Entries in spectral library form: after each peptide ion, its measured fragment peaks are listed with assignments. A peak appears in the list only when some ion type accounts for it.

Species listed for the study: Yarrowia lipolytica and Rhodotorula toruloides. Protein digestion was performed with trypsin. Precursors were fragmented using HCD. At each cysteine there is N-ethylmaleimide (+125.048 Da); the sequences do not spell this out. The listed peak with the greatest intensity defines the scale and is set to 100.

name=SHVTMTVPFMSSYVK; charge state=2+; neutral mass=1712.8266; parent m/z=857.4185
(1608.770;8) "y14-18"
(1489.746;28) "y13"
(1390.670;56) "y12"
(1289.632;18) "y11"
(1158.579;24) "y10"
(1057.539;14) "y9"
(958.467;75) "y8"
(848.421;14) "precursor-18^2"
(756.364;12) "b7"
(738.361;12) "b7-18"
(714.361;8) "y6"
(639.291;15) "b6-18"
(583.314;8) "y5"
(566.272;6) "b10^2"
(556.250;7) "b5"
(425.214;8) "b4"
(407.204;9) "b4-18"
(324.166;49) "b3"
(225.097;100) "b2"
(197.103;6) "a2"
(147.112;8) "y1"
(136.075;11) "imm(Y)"
(130.085;7) "y1-17"
(110.071;10) "imm(H)"
$$$$
Confidence: very strong, 99%

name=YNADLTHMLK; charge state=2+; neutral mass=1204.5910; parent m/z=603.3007
(1059.489;10) "b9"
(1042.530;37) "y9"
(1025.502;6) "y9-17"
(946.410;7) "b8"
(928.490;95) "y8"
(918.412;4) "a8"
(857.452;46) "y7"
(815.373;5) "b7"
(742.426;32) "y6"
(629.343;23) "y5"
(594.789;35) "precursor-17^2"
(528.295;18) "y4"
(521.769;26) "y9^2"
(513.259;4) "y9-17^2"
(464.749;17) "y8^2"
(464.178;10) "b4"
(447.149;8) "b4-17"
(391.236;11) "y3"
(370.153;5) "int. THM"
(349.149;13) "b3"
(278.112;61) "b2"
(261.086;17) "b2-17"
(260.196;9) "y2"
(250.117;10) "a2"
(229.118;3) "int. DL"
(201.122;30) "int. DL-28"
(186.087;7) "int. NA"
(158.092;3) "int. NA-28"
(147.112;15) "y1"
(136.075;100) "imm(Y)"
(130.085;6) "y1-17"
(129.101;7) "y1-18"
(110.070;3) "imm(H)"
$$$$
Confidence: very strong, 99%

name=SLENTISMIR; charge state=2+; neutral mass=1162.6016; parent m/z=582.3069
(963.489;84) "y8"
(946.464;20) "y8-17"
(945.478;14) "y8-18"
(834.448;61) "y7"
(817.423;11) "y7-17"
(816.438;8) "y7-18"
(720.406;29) "y6"
(702.395;2) "y6-18"
(658.345;1) "b6"
(641.316;1) "b6-17"
(640.327;2) "b6-18"
(619.358;36) "y5"
(573.797;5) "precursor-17^2"
(573.303;6) "precursor-18^2"
(545.256;6) "b5"
(530.281;2) "y9-17^2"
(528.234;2) "b5-17"
(527.246;6) "b5-18"
(506.275;57) "y4"
(489.249;1) "y4-17"
(482.245;2) "y8^2"
(473.739;3) "y8-17^2"
(473.244;5) "y8-18^2"
(444.209;2) "b4"
(419.243;9) "y3"
(408.725;2) "y7-18^2"
(357.176;1) "int. LEN"
(351.702;3) "y6-18^2"
(345.141;2) "int. ENT"
(330.166;10) "b3"
(327.130;5) "int. ENT-18"
(312.156;2) "b3-18"
(302.171;1) "a3"
(288.203;6) "y2"
(271.176;1) "y2-17"
(244.092;4) "int. EN"
(243.133;3) "int. LE"
(226.082;4) "int. EN-18"
(216.098;3) "int. NT"
(215.139;3) "int. TI"
(201.123;41) "b2"
(187.144;1) "int. TI-28"
(175.119;10) "y1"
(173.128;100) "a2"
$$$$
Confidence: very strong, 99%